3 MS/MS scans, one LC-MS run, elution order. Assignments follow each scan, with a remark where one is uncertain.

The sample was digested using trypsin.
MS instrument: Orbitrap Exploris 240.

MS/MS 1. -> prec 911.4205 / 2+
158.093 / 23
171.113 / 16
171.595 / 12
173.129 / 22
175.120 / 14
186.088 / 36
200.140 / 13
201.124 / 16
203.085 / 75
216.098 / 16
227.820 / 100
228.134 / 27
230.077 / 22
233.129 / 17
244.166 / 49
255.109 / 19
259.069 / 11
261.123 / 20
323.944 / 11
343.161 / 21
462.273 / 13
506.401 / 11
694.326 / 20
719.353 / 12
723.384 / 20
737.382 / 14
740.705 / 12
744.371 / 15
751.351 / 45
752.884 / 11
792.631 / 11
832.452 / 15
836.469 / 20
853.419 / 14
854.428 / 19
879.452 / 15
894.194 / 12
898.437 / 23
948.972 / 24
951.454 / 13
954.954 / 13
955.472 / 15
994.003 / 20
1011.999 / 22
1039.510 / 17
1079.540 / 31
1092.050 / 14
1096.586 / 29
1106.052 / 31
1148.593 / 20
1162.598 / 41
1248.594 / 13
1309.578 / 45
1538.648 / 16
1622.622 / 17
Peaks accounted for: 737.382 y6+ | 1309.578 y11+ | 1538.648 y13+ | 171.113 b2+
Top hit: GLINDPDMNDSFNIEK
Confidence: 0.70
Other possibilities: none

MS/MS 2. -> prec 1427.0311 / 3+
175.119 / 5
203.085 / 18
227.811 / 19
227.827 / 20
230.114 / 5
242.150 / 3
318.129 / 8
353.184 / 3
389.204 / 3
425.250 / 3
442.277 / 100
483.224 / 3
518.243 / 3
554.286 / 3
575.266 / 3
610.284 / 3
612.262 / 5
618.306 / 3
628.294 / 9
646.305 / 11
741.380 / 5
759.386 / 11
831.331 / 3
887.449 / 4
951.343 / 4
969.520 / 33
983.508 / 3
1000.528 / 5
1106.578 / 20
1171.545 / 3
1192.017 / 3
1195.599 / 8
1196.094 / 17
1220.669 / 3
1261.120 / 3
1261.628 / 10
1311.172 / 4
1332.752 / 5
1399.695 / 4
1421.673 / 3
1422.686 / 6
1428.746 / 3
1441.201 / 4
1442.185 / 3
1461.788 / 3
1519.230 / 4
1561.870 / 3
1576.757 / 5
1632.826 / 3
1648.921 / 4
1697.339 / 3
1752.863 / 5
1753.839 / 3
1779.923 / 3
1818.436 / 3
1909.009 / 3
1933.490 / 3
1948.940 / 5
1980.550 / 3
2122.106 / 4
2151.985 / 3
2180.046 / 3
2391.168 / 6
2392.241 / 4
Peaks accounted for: 175.119 y1+ | 442.277 y4+ | 969.520 y9+ | 1106.578 y10+ | 1332.752 y12+ | 1461.788 y13+ | 1195.599 y22++ | 1261.120 y23++ | 318.129 b3+ | 518.243 b5+ | 575.266 b6+ | 646.305 b7+ | 759.386 b8+ | 887.449 b9+ | 1000.528 b10+ | 1399.695 b14+ | 425.250 y4-NH3+ | 628.294 b7-H2O+ | 741.380 b8-H2O+ | 983.508 b10-NH3+ | 618.306 a7+ | 203.085 int. AM | 230.114 int. TGA | 242.150 int. IQ | 612.262 int. PGDNVE | 1196.094 y22++ 13C
Top hit: TTDVTGAIQLQDGVEMVMPGDNVEMSVELIHPIAMDPGLR
Confidence: 0.90
Other possibilities: none

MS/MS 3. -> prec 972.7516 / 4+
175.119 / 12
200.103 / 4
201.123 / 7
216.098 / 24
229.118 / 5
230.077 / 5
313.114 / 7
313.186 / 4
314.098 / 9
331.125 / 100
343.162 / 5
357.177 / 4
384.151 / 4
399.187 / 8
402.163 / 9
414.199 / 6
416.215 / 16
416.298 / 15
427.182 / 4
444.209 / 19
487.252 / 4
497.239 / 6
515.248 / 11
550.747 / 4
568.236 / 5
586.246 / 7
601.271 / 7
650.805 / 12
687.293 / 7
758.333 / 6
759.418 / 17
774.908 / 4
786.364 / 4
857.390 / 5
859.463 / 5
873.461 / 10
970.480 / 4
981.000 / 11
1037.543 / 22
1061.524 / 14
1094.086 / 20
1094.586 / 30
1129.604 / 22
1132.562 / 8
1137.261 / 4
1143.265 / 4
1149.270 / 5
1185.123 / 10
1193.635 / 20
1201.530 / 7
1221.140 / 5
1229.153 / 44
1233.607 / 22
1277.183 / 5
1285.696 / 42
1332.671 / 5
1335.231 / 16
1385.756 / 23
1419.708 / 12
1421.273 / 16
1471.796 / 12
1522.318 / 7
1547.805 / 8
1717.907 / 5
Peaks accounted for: 175.119 y1+ | 416.298 y3+ | 759.418 y6+ | 873.461 y7+ | 1061.524 y9+ | 1132.562 y10+ | 1233.607 y11+ | 1332.671 y12+ | 1419.708 y13+ | 1547.805 y14+ | 1717.907 y16+ | 859.463 y16++ | 981.000 y18++ | 1037.543 y19++ | 1094.086 y20++ | 1129.604 y21++ | 1193.635 y22++ | 1229.153 y23++ | 1285.696 y24++ | 1335.231 y25++ | 1385.756 y26++ | 1421.273 y27++ | 1471.796 y28++ | 1522.318 y29++ | 216.098 b2+ | 331.125 b3+ | 444.209 b4+ | 515.248 b5+ | 687.293 b7+ | 1185.123 y22-NH3++ | 1277.183 y24-NH3++ | 313.114 b3-H2O+ | 314.098 b3-NH3+ | 427.182 b4-NH3+ | 497.239 b5-H2O+ | 1201.530 b13-H2O+ | 416.215 a4+ | 487.252 a5+ | 200.103 int. AQ | 201.123 int. TV | 229.118 int. DI | 230.077 int. ND | 313.186 int. LAQ | 343.162 int. NDI | 357.177 int. LNE | 414.199 int. NDIA | 1094.586 y20++ 13C
Top hit: TNDIAGDGTTTATVLAQAILNEGIKSVTAGMNPMDLKR
Confidence: 0.99
Other possibilities: none